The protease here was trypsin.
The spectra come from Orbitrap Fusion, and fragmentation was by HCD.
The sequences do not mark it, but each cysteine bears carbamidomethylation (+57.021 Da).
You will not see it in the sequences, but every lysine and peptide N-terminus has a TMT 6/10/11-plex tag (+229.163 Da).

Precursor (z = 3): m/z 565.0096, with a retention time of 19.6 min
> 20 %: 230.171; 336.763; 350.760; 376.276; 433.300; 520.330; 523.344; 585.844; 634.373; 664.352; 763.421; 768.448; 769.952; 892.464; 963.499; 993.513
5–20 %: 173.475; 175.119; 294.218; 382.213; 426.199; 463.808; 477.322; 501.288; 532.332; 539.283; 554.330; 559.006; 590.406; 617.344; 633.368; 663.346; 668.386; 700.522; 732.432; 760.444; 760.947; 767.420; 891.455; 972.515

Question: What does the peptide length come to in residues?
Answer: 8 residues long.

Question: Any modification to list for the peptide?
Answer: The answer is no.

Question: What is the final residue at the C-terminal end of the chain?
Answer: The residue is lysine (K).

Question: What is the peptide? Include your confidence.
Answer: KIPEEDFK (confident)

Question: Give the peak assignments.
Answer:
ion	m/z
y6	993.51
intact tag	230.17
y1	376.28
b6++	585.84
b2++	350.76
y2	523.34
b1++	294.22
y4	767.42
b4++	463.81
prec-H2O+++	559.01

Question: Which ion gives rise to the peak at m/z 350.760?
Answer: The ion b2++ gives the peak at m/z 350.760; it corresponds to the first 2 residues (KI), charge 2+.

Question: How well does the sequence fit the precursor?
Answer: Theoretical m/z 565.0095; mass error +0.2 ppm.

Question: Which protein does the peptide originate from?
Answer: peptidylprolyl isomerase (CHLRE_17g733250v5, A8JC71), residues 90 to 97.